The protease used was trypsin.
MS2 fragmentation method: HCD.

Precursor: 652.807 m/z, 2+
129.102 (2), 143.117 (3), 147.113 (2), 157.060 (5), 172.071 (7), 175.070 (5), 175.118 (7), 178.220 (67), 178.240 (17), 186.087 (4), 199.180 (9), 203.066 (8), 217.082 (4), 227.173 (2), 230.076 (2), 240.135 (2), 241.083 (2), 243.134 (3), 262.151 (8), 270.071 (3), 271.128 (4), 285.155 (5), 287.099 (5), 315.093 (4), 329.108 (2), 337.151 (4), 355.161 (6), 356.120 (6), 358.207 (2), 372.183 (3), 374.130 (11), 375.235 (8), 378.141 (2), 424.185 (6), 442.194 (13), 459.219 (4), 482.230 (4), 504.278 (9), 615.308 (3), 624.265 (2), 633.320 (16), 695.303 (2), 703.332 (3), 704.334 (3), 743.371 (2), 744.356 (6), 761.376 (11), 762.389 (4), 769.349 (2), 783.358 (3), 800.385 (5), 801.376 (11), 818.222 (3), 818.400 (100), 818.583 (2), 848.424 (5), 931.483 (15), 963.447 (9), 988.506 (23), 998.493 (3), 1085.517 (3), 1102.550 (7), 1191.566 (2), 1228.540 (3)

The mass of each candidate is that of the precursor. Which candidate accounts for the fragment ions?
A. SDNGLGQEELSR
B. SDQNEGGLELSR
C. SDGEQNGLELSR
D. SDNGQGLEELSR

A (SDNGLGQEELSR). The b and y ions that match come to 12 for A, 6 for B, 6 for C and 10 for D.

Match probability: 0.99
Matched peaks:
ion	m/z
internal NG	172.071
a2	175.070
y1	175.118
internal GQ	186.087
b2	203.066
internal DN	230.076
internal EL	243.134
y2	262.151
internal NGL	285.155
internal DNG	287.099
b4-H2O	356.120
y3-NH3	358.207
y6-H2O^2+	372.183
b4	374.130
y3	375.235
y4	504.278
y5-H2O	615.308
y5	633.320
y6-H2O	743.371
y6-NH3	744.356
y6	761.376
y7-H2O	800.385
y7-NH3	801.376
y7	818.400
y8	931.483
y9	988.506
y10-NH3	1085.517
y10	1102.550